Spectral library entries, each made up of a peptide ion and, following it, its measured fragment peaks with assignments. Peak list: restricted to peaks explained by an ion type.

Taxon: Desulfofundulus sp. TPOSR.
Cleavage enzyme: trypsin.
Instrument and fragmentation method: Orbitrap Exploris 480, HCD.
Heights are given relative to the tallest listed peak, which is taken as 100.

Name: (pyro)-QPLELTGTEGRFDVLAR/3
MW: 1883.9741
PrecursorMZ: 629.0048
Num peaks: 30
102.0554 6 E immonium
120.0816 5 F immonium
158.0932 4 y1-17
175.1197 25 y1
181.0993 5 a2
209.0908 8 b2
215.1402 8 internal-LT
229.1306 6 y2-17
243.1350 23 internal-LE
294.1825 11 a3
423.2237 5 a4
451.2210 15 b4
458.3105 26 y4
467.2689 51 y8(2+)
573.3393 6 y5
582.3156 4 y10(2+)
610.8252 47 y11(2+)
652.3397 5 y12-18(2+)
661.3493 87 y12(2+)
665.3527 5 b6
703.3755 6 y6-17
708.8860 9 y13-18(2+)
717.8915 77 y13(2+)
720.4063 11 y6
773.4086 13 y14-18(2+)
782.4131 34 y14(2+)
829.9512 4 y15-18(2+)
830.4422 5 y15-17(2+)
838.9554 100 y15(2+)
916.5037 6 y8-17
Probability correct: 99%

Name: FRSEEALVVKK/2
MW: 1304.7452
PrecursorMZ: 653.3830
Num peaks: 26
101.1074 3 K immonium
129.1026 100 y1-18
130.0869 8 y1-17
147.1132 22 y1
228.1712 16 internal-VK
257.2007 3 y2-18
275.2086 34 y2
287.1518 3 b2-17
374.2770 16 y3
417.2161 7 b7(2+)
466.7473 6 b8(2+)
473.3485 5 y4
520.2489 3 b4
644.3823 10 parent-18(2+)
644.8743 20 parent-17(2+)
649.3018 6 b5
657.4665 3 y6
720.3364 12 b6
805.4193 6 a7
833.4167 34 b7
904.4949 18 a8
932.4873 77 b8
1002.5937 6 y9
1003.5632 26 a9
1031.5559 88 b9
1159.6559 22 b10
Probability correct: 99%

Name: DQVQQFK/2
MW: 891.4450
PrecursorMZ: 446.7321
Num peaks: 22
101.0718 16 Q immonium
120.0810 36 F immonium
129.1030 37 y1-18
130.0872 21 y1-17
147.1137 35 y1
216.0992 10 a2
226.0836 16 b2-18
227.0676 22 b2-17
244.0935 100 b2
294.1821 28 y2
343.1660 8 b3
356.1956 23 internal-QVQ
404.2332 10 y3-18
405.2161 25 y3-17
422.2444 29 y3
438.2238 10 parent-17(2+)
532.2881 40 y4-18
533.2772 62 y4-17
550.3060 42 y4
632.3463 8 y5-17
649.3719 96 y5
760.4053 18 y6-17
Probability correct: 98%

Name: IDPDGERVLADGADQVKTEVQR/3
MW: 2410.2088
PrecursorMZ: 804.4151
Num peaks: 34
101.0716 2 Q immonium
175.1200 4 y1
201.1247 5 a2
229.1197 5 b2
380.7203 5 y6(2+)
402.2488 2 y3
430.2581 3 y7(2+)
485.2844 3 y8-18(2+)
485.7719 5 y8-17(2+)
494.2841 4 y8(2+)
531.2918 3 y4
551.8002 4 y9(2+)
615.8284 17 y11(2+)
632.3383 17 y5
673.3421 2 y12(2+)
712.8461 2 b14(2+)
728.3762 100 y20(3+)
760.4374 19 y6
766.7186 4 y21(3+)
767.0554 7 y21(3+) isotope
776.8777 2 b15(2+)
798.4131 4 parent-18(3+)
826.4026 2 b16(2+)
859.5024 7 y7
986.0114 3 y18(2+)
987.5657 3 y8
996.5089 2 b19-18(2+)
1005.5012 2 b19(2+)
1083.5513 4 y20-17(2+)
1092.0663 11 y20(2+)
1149.5787 2 y21(2+)
1181.5842 5 b11
1230.6595 1 y11
1424.6772 5 b14
Probability correct: 98%

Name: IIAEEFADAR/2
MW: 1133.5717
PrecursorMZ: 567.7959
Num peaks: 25
102.0554 2 E immonium
120.0810 3 F immonium
157.1341 1 internal-IA-28
158.0929 1 y1-17
173.0925 3 internal-AE-28
175.1203 7 y1
185.1285 3 internal-IA
199.1812 56 a2
201.0877 5 internal-AE
227.1763 20 b2
246.1569 23 y2
298.2134 5 b3
314.1712 1 internal-IAE
330.1311 2 internal-AEE
361.1839 3 y3
432.2219 4 y4
579.2896 13 y5
690.3237 2 y6-18
708.3336 17 y6
819.3680 2 y7-18
837.3774 17 y7
890.4012 2 y8-18
891.3921 1 y8-17
908.4145 100 y8
1021.4984 11 y9
Probability correct: 99%

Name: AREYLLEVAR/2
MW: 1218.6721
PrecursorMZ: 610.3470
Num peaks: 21
102.0554 19 E immonium
112.0879 14 R-17 immonium
136.0760 48 Y immonium
158.0936 20 y1-17
175.1194 100 y1
211.1207 31 b2-17
228.1462 16 b2
229.1284 12 y2-17
340.1614 12 b3-17
345.2257 39 y3
587.3578 22 y5
601.3372 20 parent-18(2+)
601.8330 30 parent-17(2+)
700.4374 25 y6
746.4214 23 b6
863.5010 38 y7
875.4694 74 b7
974.5414 27 b8
992.5448 62 y8
1017.5709 26 a9
1045.5786 37 b9
Probability correct: 99%